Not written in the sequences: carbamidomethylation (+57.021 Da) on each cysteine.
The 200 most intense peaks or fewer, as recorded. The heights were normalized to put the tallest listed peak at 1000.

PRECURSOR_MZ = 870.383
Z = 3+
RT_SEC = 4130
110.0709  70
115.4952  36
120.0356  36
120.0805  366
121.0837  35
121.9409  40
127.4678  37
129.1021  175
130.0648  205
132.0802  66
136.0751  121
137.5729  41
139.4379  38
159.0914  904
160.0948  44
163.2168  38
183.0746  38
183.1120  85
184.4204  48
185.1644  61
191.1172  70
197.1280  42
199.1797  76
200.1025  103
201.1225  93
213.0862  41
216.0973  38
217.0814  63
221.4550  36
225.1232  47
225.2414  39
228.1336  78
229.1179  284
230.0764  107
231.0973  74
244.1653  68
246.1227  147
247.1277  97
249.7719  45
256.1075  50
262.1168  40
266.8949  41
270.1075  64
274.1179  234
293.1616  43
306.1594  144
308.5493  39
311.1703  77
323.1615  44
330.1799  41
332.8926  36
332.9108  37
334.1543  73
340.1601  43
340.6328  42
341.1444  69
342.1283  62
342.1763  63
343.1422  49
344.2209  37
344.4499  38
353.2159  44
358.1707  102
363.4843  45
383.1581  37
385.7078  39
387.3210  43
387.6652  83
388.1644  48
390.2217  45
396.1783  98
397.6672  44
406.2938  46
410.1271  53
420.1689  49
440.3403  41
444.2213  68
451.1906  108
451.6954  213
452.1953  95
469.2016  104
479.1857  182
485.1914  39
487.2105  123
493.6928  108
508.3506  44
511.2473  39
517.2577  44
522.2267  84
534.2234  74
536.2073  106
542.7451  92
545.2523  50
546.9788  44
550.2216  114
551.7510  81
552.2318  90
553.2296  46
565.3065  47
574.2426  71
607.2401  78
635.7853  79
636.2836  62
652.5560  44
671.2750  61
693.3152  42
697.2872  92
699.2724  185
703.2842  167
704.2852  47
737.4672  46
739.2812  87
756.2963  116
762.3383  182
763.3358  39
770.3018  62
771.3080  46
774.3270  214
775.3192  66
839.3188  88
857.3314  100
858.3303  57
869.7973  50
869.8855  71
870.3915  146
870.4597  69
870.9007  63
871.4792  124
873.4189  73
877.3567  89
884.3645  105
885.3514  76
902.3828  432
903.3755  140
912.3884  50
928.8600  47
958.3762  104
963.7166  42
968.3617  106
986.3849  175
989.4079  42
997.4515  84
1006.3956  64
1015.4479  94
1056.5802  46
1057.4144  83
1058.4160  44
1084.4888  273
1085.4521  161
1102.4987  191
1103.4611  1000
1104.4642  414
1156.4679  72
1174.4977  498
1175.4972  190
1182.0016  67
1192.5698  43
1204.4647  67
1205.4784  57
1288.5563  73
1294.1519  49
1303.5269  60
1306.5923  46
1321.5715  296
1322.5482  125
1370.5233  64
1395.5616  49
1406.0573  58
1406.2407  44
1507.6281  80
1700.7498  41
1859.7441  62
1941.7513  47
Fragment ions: 762.34: y7; 877.36: y8 +D; 1006.40: y9 +E; 1103.46: y10 +P; 552.23: y10++; 1174.50: y11 +A; 1321.57: y12 +F; 1507.63: y13 +W; 230.08: b2 +ND; 358.17: b3 +K; 487.21: b4 +E; 574.24: b5 +S; 703.28: b6 +E; 774.33: b7 +A; 387.67: b7++; 902.38: b8 +Q; 451.70: b8++; 1015.45: b9 +I; 1102.50: b10 +S; 551.75: b10++; 1288.56: b11 +W; 1182.00: b21++; 229.12: y2-H2O; 1085.45: y10-H2O; 1156.47: y11-H2O; 340.16: b3-H2O; 341.14: b3-NH3; 469.20: b4-H2O; 343.14: b6-H2O++; 884.36: b8-H2O; 885.35: b8-NH3; 997.45: b9-H2O; 1084.49: b10-H2O; 542.75: b10-H2O++; 635.79: b11-H2O++; 330.18: a3; 183.11: internal-IS-H2O; 200.10: internal-AQ; 201.12: internal-IS; 213.09: internal-TE-H2O; 217.08: internal-ES; 231.10: internal-TE; 246.12: internal-SW-CO; 256.11: internal-SW-H2O; 274.12: internal-SW; 306.16: internal-WF-CO; 334.15: internal-WF; 342.13: internal-PED; 479.19: internal-PEDH; 536.21: internal-PEDHG; 699.27: internal-PEDHGY; 110.07: imm H; 120.08: imm F; 136.08: imm Y; 159.09: imm W; 121.08: imm F isotope; 160.09: imm W isotope; 388.16: b7++ isotope; 452.20: b8++ isotope; 636.28: b11-H2O++ isotope; 704.29: b6 isotope; 763.34: y7 isotope; 1104.46: y10 isotope; 1175.50: y11 isotope
Sequence: NDKESEAQISWFAPEDHGYGTEV
Probability: 99%
Molecular formula: C114H161N29O42; Calculated monoisotopic mass: 2608.1354 Da; Protein: ATP-dependent DNA/RNA helicase DHX36 (DHX36, Q9H2U1); Protein positions: 106-128; Organism: Homo sapiens; Observed mass: 2608.127 Da; Residues the ladder does not order: N1-D2, H17-T21, E22-V23

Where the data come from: Species sampled: Homo sapiens. Sample details: clinical group: histologically normal; time: adult; material: B cells; extract: basic reversed-phase peptide fractionation; method: basic reversed-phase fractionation, LTQ Orbitrap Elite; fraction: 04. Precursor fragmentation: HCD.